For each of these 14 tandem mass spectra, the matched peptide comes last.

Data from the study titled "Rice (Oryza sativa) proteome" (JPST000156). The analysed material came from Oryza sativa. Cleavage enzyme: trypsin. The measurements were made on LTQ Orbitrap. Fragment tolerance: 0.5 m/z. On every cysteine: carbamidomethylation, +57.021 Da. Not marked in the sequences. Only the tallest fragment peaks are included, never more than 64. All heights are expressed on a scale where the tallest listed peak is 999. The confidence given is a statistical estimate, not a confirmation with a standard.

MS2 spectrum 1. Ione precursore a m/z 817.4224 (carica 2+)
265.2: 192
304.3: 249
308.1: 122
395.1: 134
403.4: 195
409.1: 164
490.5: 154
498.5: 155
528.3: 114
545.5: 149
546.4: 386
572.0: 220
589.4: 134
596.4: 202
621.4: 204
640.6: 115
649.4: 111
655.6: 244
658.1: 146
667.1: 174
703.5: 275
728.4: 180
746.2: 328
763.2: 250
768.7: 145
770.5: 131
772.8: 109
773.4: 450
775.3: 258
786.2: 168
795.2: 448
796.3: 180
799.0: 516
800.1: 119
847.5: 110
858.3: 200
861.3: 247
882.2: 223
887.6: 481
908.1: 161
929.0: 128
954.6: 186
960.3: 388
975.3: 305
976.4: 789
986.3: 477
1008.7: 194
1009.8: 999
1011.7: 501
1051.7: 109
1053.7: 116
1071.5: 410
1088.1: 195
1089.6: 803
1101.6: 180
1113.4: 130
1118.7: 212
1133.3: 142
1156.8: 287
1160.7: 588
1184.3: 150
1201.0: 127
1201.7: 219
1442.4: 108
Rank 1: VLNFAIDDSILEER
Reliability: 0.99
Molecular formula: C72H116N18O25; Matched intensity: 33%
Peak labels:
304.3  y2
528.3  b5-NH3 or y4-H2O
545.5  b5 or y9^2
546.4  y4
640.6  b6-H2O
728.4  y6-H2O
746.2  y6
773.4  b7
861.3  y7
975.3  b9
976.4  y8
1071.5  b10-NH3 or y9-H2O
1089.6  y9
1160.7  y10
1201.7  b11

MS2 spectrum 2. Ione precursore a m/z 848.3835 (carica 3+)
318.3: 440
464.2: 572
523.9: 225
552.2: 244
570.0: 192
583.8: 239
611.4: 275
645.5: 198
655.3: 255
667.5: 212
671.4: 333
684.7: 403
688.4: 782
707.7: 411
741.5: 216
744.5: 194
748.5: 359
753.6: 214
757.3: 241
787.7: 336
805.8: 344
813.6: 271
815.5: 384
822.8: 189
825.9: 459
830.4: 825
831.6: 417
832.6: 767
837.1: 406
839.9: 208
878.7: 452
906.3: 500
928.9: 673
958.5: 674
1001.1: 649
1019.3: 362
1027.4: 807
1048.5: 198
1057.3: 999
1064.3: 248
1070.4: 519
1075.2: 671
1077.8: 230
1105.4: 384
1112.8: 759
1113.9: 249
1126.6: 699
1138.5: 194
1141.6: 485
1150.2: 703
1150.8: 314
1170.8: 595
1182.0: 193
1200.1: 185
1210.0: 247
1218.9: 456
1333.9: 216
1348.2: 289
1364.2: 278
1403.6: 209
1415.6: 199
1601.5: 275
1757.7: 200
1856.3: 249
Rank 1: CFGFVNFESPDDAAQAVQELNGK
Reliability: 0.90
Molecular formula: C111H163N29O38S; Matched intensity: 21%
Peak labels:
318.3  y3
688.4  y6
878.7  b16^2
928.9  b17^2
1001.1  b8
1057.3  y10 or b19^2
1070.4  b9-H2O
1170.8  b21^2
1415.6  b12

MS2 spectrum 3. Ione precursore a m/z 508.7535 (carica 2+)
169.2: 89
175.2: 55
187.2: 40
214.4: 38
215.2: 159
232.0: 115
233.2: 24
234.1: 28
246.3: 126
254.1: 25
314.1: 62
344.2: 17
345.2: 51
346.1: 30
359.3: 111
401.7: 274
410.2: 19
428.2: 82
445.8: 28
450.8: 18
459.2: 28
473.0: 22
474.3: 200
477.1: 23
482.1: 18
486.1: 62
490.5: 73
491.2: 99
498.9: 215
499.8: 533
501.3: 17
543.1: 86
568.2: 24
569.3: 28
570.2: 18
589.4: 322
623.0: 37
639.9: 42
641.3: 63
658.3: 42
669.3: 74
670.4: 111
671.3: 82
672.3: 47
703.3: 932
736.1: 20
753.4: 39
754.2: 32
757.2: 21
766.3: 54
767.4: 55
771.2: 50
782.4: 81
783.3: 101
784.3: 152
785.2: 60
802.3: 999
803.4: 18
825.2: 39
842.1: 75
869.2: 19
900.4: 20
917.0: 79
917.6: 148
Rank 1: VDVNDDLAR
Reliability: 0.99
Molecular formula: C41H69N13O17; Matched intensity: 69%
Peak labels:
175.2  y1
187.2  a2
215.2  b2
246.3  y2
314.1  b3
359.3  y3
401.7  y7^2
410.2  b4-H2O
428.2  b4
459.2  y8^2
474.3  y4
499.8  p-H2O^2
543.1  b5
589.4  y5
641.3  b6-NH3
658.3  b6
703.3  y6
753.4  b7-H2O
771.2  b7
784.3  y7-H2O
785.2  y7-H2O+i
802.3  y7
803.4  y7+i
917.6  y8

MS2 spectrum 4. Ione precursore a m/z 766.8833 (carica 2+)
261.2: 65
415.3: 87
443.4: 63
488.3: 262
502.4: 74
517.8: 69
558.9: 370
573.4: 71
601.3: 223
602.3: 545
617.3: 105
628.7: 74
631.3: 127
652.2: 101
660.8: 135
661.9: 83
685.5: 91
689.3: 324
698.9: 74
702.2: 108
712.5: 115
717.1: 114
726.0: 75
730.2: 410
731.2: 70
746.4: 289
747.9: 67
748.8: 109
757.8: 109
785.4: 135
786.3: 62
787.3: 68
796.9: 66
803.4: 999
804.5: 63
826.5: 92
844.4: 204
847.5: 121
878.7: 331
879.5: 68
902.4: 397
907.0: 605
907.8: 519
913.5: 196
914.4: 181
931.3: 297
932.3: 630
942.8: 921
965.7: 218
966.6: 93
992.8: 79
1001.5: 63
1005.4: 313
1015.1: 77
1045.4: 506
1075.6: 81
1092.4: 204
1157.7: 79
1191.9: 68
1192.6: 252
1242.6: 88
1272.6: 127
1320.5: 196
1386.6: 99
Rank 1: VLGAFLEGGSPDENK
Reliability: 0.99
Molecular formula: C67H105N17O24; Matched intensity: 49%
Peak labels:
261.2  y2
488.3  b5
573.4  a6
601.3  b6
602.3  y5
660.8  y13^2
689.3  y6
730.2  b7
731.2  b7+i
746.4  y7
757.8  p-H2O^2
785.4  y8-H2O
787.3  b8
803.4  y8
804.5  y8+i
826.5  b9-H2O
844.4  b9
913.5  b10-H2O
931.3  b10
932.3  y9
1045.4  y10
1192.6  y11
1272.6  b13
1320.5  y13
1386.6  b14

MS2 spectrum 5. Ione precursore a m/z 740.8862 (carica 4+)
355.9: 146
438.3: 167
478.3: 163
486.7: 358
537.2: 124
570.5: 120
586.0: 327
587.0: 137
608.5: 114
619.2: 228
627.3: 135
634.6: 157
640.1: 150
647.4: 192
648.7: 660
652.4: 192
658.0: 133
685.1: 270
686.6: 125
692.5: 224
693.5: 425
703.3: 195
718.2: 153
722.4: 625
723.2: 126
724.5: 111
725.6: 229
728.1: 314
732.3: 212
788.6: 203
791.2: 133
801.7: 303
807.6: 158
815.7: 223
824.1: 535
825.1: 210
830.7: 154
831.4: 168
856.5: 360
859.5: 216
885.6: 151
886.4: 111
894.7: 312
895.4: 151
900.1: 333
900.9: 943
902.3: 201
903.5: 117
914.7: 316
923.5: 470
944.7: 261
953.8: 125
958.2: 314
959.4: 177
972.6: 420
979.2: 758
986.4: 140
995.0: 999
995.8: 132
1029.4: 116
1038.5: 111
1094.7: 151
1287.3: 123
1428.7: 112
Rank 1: IEDLSSQLQTQAAEQFKAPDLSNVISK
Reliability: 0.99
Molecular formula: C128H210N34O46; Matched intensity: 28%
Peak labels:
438.3  y8^2
486.7  y9^2
627.3  b6-H2O
647.4  y6
693.5  b13^2
788.6  y14^2
824.1  y15^2
859.5  y16^2
895.4  b16^2
923.5  y17^2
972.6  y9
995.0  b18^2
1038.5  y19^2
1094.7  y20^2

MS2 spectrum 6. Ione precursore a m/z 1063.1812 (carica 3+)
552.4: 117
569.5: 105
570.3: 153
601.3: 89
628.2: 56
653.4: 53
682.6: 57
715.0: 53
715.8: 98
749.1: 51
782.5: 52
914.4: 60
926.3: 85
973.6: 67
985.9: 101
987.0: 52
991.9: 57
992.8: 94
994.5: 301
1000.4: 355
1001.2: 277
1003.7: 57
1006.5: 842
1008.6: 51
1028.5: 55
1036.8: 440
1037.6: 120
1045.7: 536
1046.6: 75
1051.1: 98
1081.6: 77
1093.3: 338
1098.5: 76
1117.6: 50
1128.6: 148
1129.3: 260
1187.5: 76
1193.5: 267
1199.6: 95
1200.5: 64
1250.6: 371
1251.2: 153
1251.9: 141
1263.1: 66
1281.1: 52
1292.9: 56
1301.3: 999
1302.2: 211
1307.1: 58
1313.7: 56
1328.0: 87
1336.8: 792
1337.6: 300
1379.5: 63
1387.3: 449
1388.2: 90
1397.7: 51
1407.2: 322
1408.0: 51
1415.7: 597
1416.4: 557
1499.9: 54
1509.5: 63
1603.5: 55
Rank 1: GNWGTATDEALAQETEEALKVEESAPIAEK
Reliability: 0.99
Molecular formula: C136H215N35O53; Matched intensity: 55%
Peak labels:
570.3  b6-NH3
601.3  y11^2
628.2  y6
914.4  b9-H2O
973.6  y9
985.9  b19-H2O^2 or b19-NH3^2
994.5  b19^2
1006.5  y28^3
1036.8  y19^2
1093.3  y20^2
1098.5  b11-H2O
1128.6  y21^2
1187.5  b12
1193.5  y22^2
1250.6  y23^2
1301.3  y24^2
1307.1  b25-H2O^2
1313.7  y12
1328.0  y25-H2O^2 or y25-NH3^2
1336.8  y25^2
1387.3  y26^2
1415.7  y27^2
1499.9  y28-H2O^2

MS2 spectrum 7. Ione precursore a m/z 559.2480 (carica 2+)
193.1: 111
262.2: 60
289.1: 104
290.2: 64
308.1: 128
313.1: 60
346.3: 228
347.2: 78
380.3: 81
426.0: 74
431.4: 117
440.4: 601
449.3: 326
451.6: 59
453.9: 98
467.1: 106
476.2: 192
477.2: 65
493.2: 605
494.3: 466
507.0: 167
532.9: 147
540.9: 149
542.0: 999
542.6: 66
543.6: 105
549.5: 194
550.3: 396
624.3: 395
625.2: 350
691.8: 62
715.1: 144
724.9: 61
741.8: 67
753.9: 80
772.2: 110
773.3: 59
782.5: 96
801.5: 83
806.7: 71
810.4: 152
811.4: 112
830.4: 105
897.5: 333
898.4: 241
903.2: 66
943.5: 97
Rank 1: GYSWMFGNR
Reliability: 0.99
Molecular formula: C51H68N14O13S; Matched intensity: 41%
Peak labels:
193.1  a2
289.1  y2
308.1  b3
346.3  y3
449.3  y7^2
476.2  b4-H2O or y4-NH3
493.2  y4
550.3  p-H2O^2
624.3  y5
772.2  b6
773.3  b6+i
810.4  y6
897.5  y7
898.4  y7+i
943.5  b8

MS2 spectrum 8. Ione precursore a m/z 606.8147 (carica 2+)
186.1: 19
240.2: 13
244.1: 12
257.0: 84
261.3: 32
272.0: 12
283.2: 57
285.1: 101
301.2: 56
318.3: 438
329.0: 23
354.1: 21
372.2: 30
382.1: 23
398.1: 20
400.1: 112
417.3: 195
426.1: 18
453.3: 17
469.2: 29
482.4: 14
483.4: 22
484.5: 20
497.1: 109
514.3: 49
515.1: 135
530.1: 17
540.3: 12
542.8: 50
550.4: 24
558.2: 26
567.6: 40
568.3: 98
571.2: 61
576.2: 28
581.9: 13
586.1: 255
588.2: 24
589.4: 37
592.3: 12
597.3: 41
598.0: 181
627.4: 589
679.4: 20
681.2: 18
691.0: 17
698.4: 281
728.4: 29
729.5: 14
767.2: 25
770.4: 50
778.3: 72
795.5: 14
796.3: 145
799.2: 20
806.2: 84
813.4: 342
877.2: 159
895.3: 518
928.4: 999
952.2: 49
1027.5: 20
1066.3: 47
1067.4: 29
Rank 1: AGGVDDAPLVGNK
Reliability: 0.99
Molecular formula: C51H85N15O19; Matched intensity: 84%
Peak labels:
257.0  a4
261.3  y2
285.1  b4
301.2  y3-NH3
318.3  y3
372.2  a5
382.1  b5-H2O
400.1  b5
417.3  y4
497.1  b6-H2O
514.3  y10^2
515.1  b6
542.8  y11^2
558.2  a7
568.3  b7-H2O
571.2  y12^2
586.1  b7
598.0  p-H2O^2
627.4  y6
698.4  y7
778.3  b9-H2O
796.3  b9
813.4  y8
877.2  b10-H2O
895.3  b10
928.4  y9

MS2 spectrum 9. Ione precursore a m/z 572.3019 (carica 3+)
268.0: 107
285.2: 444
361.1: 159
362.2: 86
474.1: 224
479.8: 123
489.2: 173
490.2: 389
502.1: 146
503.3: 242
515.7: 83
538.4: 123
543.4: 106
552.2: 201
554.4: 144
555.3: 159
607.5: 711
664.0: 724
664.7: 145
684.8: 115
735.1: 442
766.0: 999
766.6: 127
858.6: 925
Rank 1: ALGFLPEEGHGVYVAR
Reliability: 0.90
Molecular formula: C79H119N21O22; Matched intensity: 47%
Peak labels:
607.5  y5 or y11^2
664.0  y12^2
766.0  y14^2
858.6  y8

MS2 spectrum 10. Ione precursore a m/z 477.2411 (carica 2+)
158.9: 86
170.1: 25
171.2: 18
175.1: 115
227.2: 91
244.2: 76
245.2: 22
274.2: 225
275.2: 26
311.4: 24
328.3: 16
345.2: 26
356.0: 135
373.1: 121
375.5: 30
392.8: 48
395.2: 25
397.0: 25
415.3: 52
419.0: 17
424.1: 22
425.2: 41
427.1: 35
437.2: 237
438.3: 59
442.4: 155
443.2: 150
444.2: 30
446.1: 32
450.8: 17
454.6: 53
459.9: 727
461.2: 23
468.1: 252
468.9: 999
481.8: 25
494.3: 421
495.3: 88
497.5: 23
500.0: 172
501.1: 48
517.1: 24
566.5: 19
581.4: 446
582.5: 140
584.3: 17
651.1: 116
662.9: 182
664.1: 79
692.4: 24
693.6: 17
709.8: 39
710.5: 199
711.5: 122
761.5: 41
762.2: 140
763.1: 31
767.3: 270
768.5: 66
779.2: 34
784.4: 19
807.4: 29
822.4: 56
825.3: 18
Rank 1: WGESGYVR
Reliability: 0.99
Molecular formula: C43H60N12O13; Matched intensity: 40%
Peak labels:
175.1  y1
244.2  b2
274.2  y2
345.2  a3
373.1  b3
437.2  y3
438.3  y3+i
468.1  p-H2O^2
494.3  y4
495.3  y4+i
517.1  b5
581.4  y5
582.5  y5+i
692.4  y6-H2O
710.5  y6
767.3  y7
768.5  y7+i

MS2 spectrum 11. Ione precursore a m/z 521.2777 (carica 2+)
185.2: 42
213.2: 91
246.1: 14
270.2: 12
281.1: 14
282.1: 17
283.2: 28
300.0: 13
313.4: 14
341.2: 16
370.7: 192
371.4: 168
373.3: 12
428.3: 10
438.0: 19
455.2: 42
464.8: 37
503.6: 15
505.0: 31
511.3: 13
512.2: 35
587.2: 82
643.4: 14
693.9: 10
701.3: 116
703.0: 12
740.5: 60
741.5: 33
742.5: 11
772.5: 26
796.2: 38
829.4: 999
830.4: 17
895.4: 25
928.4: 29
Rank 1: IVGANPDEVK
Reliability: 0.99
Molecular formula: C45H76N12O16; Matched intensity: 69%
Peak labels:
185.2  a2
213.2  b2
246.1  y2
455.2  b5
464.8  y9^2
512.2  p-H2O^2
587.2  y5
701.3  y6
772.5  y7
796.2  b8
829.4  y8
830.4  y8+i
895.4  b9
928.4  y9

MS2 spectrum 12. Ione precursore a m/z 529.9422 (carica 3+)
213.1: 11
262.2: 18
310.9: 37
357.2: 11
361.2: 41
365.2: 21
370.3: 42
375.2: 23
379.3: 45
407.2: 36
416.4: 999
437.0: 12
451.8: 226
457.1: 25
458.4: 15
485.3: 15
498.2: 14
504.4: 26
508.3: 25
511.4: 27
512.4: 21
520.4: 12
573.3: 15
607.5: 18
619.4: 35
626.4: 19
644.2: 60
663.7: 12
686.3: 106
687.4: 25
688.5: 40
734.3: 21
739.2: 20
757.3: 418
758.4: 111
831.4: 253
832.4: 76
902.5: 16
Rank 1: IKETTLAPDDEISR
Reliability: 0.99
Molecular formula: C67H114N18O26; Matched intensity: 84%
Peak labels:
370.3  b7-H2O^2
375.2  y3
379.3  b7^2
407.2  y7-H2O^2
416.4  y7^2
451.8  y8^2
504.4  y4
508.3  y9^2
619.4  y5
686.3  b6
687.4  b6+i
734.3  y6
757.3  b7
758.4  b7+i
831.4  y7
832.4  y7+i
902.5  y8

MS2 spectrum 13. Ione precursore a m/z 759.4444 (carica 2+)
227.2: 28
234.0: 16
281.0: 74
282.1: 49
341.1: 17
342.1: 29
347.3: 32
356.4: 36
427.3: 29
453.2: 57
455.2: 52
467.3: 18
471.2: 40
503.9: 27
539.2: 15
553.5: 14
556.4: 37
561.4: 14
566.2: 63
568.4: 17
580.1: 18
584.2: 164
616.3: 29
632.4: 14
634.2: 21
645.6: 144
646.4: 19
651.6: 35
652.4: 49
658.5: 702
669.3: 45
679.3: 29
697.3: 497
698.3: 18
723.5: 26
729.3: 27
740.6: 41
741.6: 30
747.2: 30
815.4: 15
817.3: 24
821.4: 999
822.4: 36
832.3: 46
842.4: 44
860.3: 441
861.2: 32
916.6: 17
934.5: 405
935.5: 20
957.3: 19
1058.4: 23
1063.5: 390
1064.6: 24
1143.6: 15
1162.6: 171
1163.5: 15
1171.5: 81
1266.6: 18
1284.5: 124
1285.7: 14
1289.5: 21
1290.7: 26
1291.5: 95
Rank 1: LLEVELYPTLLSK
Reliability: 0.99
Molecular formula: C72H120N14O21; Matched intensity: 81%
Peak labels:
227.2  b2
347.3  y3
427.3  a4
455.2  b4
556.4  a5
566.2  b5-H2O
584.2  b5
658.5  y6
669.3  a6
679.3  b6-H2O
697.3  b6
698.3  b6+i
821.4  y7
822.4  y7+i
842.4  b7-H2O
860.3  b7
861.2  b7+i
934.5  y8
935.5  y8+i
1058.4  b9
1063.5  y9
1064.6  y9+i
1162.6  y10
1163.5  y10+i
1171.5  b10
1284.5  b11
1285.7  b11+i
1291.5  y11

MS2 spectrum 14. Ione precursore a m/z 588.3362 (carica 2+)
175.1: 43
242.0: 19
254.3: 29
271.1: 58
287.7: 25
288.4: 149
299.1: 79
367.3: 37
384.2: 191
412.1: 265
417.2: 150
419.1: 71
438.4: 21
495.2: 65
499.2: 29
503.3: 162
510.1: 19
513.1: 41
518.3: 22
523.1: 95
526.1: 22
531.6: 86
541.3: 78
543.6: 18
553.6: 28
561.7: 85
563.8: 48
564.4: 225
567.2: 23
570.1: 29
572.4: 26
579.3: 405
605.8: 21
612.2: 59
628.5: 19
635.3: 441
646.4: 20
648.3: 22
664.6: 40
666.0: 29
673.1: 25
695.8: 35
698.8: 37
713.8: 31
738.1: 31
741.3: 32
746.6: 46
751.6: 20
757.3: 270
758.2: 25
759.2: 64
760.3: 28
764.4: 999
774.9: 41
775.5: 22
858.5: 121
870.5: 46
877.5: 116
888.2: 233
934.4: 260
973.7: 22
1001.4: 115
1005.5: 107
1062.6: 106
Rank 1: IGAGIEAFEIR
Reliability: 0.99
Molecular formula: C53H86N14O16; Matched intensity: 70%
Peak labels:
175.1  y1
242.0  b3
288.4  y2
299.1  b4
384.2  a5
412.1  b5
417.2  y3
503.3  y9^2
541.3  b6
564.4  y4
579.3  p-H2O^2
612.2  b7
635.3  y5
741.3  b8-H2O
764.4  y6
870.5  b9-H2O
877.5  y7
888.2  b9
934.4  y8
1001.4  b10
1005.5  y9
1062.6  y10